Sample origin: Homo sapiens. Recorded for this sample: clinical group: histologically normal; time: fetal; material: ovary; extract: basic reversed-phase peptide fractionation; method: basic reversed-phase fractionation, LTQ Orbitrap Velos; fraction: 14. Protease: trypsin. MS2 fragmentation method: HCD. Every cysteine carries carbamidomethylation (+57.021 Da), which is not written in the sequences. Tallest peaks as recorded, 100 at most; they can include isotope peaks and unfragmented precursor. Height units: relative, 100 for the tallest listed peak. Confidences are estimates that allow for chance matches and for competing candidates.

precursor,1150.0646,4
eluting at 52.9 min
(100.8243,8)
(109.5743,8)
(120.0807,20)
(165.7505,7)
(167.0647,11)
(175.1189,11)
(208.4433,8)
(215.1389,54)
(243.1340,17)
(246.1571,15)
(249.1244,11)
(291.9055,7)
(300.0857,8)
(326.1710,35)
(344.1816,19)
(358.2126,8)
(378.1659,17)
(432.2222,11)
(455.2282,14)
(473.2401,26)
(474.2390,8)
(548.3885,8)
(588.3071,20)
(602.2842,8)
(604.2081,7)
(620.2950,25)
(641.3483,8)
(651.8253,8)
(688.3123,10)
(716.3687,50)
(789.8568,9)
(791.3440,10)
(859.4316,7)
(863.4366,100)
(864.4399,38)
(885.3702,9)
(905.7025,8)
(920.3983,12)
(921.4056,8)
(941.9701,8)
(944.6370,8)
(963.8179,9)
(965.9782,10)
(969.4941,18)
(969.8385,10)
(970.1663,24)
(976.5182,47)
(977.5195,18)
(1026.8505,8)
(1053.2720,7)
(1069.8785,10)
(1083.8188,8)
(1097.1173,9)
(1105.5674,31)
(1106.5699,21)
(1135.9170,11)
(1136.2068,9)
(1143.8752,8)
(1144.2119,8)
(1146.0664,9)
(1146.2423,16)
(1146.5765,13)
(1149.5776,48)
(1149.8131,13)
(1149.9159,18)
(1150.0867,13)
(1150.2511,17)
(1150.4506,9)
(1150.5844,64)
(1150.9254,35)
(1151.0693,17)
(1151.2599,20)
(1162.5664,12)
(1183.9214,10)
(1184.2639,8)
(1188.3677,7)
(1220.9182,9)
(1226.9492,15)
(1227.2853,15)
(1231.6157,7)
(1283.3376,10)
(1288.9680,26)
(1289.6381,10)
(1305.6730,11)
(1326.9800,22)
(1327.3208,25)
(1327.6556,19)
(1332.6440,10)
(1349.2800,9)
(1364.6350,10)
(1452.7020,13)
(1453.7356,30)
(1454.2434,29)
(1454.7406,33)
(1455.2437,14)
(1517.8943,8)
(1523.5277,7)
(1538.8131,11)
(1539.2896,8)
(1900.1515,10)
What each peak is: [(175.1189, "y1"), (246.1571, "y2"), (588.3071, "y5"), (716.3687, "y6"), (863.4366, "y7"), (432.2222, "y7^2"), (976.5182, "y8"), (1105.5674, "y9"), (1305.6730, "y11"), (1453.7356, "y24^2"), (969.4941, "y24^3"), (1538.8131, "y26^2"), (243.1340, "b2"), (344.1816, "b3"), (620.2950, "b5"), (791.3440, "b7"), (920.3983, "b8"), (326.1710, "b3-H2O"), (473.2401, "b4-H2O"), (602.2842, "b5-H2O"), (215.1389, "a2"), (249.1244, "internal TF"), (358.2126, "internal LPF"), (378.1659, "internal TFE"), (120.0807, "F immonium"), (474.2390, "b4-H2O isotope"), (864.4399, "y7 isotope"), (921.4056, "b8 isotope"), (977.5195, "y8 isotope"), (1106.5699, "y9 isotope"), (1454.2434, "y24^2 isotope"), (1454.7406, "y24^2 2nd isotope"), (1455.2437, "y24^2 3rd isotope")]
Hits:
  EITFENGEELTEEGLPFLILFHMKEDTESLEIFQNEVAR: 0.90
PTMs: none
Chemical formula: C206H314N48O69S
Calculated monoisotopic mass: 4596.2258 Da
Precursor mass error: +0.8 ppm
Bond coverage: 15 of 38
Protein match: Endoplasmic reticulum resident protein 44 (ERP44, Q9BS26)
Measured neutral mass: 4596.229 Da
Residues whose order the peaks leave open: E1-I2, F4-E5, N6-G7, E9-E13, G14-L15, P16-E28, S29-L30, N35-V37